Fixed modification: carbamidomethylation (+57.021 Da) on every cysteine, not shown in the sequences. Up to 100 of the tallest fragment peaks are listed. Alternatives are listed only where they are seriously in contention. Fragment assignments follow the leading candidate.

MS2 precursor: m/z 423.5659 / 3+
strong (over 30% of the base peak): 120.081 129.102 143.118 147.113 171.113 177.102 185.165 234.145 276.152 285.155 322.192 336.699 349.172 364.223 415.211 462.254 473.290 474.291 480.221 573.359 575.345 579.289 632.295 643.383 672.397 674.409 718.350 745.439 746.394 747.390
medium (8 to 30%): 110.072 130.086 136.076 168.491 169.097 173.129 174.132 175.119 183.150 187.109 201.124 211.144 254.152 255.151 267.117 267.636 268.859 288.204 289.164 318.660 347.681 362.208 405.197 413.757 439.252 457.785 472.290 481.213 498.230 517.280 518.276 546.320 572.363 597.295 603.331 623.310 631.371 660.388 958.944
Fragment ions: 147.113 y1 +K | 234.145 y2 +S | 349.172 y3 +N(+0.98) | 462.254 y4 +L | 575.345 y5 +L | 672.397 y6 +P | 336.699 y6²⁺ | 187.109 b2 +SV | 498.230 b5 +HSS | 597.295 b6 +V | 347.681 b7²⁺ +P | 518.276 b10²⁺ +LLN(+0.98) | 129.102 y1-H2O | 130.086 y1-NH3 | 169.097 b2-H2O | 480.221 b5-H2O | 579.289 b6-H2O | 110.072 immonium H
Proposed peptides: {"SVHSSVPLLN(+0.98)SK": 0.99}
Modifications: deamidation on N10
Calculated monoisotopic mass: 1267.6772 Da
Precursor error: -1.1 ppm
Matched intensity: 30%
Bond coverage: 8 of 11
Protein: Acetyl-CoA carboxylase 1 (ACACA, Q13085)
Location: 1905-1916
Protein's organism: Homo sapiens

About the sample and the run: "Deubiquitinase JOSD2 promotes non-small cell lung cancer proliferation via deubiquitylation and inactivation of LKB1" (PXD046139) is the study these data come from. Biological source: Homo sapiens. Recorded for this sample: material: cell lysate affinity pull-down. Enzymatic digestion was performed using trypsin. MS/MS on Q Exactive Plus, fragmentation by HCD.